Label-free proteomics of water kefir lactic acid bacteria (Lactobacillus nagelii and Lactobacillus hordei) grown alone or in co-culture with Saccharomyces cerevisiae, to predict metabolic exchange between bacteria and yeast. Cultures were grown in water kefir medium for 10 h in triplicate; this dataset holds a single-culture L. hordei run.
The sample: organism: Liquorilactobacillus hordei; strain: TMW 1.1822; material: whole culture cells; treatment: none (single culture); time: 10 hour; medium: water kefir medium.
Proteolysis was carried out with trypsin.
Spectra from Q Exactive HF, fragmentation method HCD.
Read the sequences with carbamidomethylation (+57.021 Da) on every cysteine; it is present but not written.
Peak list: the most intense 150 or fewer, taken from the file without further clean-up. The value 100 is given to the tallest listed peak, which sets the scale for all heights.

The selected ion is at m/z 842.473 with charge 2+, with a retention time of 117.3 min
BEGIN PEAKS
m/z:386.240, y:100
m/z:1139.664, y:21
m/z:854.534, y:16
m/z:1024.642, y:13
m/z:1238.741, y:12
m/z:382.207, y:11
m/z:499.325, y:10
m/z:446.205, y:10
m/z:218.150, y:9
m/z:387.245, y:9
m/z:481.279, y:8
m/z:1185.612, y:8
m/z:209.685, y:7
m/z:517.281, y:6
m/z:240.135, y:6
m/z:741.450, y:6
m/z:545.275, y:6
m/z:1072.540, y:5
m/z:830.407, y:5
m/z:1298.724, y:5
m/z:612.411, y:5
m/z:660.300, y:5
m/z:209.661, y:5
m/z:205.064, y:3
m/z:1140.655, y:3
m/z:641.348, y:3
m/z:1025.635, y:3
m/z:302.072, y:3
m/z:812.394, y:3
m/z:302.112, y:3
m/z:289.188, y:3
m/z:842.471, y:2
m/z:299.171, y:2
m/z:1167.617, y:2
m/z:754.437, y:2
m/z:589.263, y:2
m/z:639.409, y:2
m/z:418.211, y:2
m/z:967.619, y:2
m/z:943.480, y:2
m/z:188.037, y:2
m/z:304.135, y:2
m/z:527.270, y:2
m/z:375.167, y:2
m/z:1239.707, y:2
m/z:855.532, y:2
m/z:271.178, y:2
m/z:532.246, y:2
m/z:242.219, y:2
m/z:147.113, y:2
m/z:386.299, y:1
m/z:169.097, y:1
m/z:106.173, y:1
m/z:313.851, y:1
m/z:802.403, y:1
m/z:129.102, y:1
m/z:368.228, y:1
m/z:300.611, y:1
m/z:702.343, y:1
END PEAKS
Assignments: 129.10 y1-H2O, 147.11 y1, 169.10 internal-PA, 205.06 internal-GM[+15.9949], 218.15 y2, 240.14 internal-PAA, 271.18 y3-H2O, 289.19 y3, 299.17 b4, 304.14 internal-GM[+15.9949]V, 368.23 y4-H2O, 375.17 internal-GLGM[+15.9949], 382.21 b5-CH4SO, 386.24 y4, 387.25 y4 13C, 418.21 a5, 446.21 b5, 481.28 b6-CH4SO, 499.33 y5, 517.28 a6, 527.27 b6-H2O, 545.28 b6, 612.41 y6, 660.30 b7, 741.45 y7, 812.39 b9-H2O, 830.41 b9, 842.47 precursor²⁺, 854.53 y8, 855.53 y8 13C, 967.62 y9, 1024.64 y10, 1072.54 b11, 1139.66 y11, 1167.62 b12-H2O, 1185.61 b12, 1238.74 y12
Possible sequences:
  AGLGM[+15.9949]VDGILELIPAAK (confidence 99%)
Modified residues: oxidation on M5 | Calculated mass: 1682.9277 Da | Bonds covered: 13 of 16 | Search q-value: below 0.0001 | Observed mass: 1682.931 Da | Residues the ladder does not order: A1-G4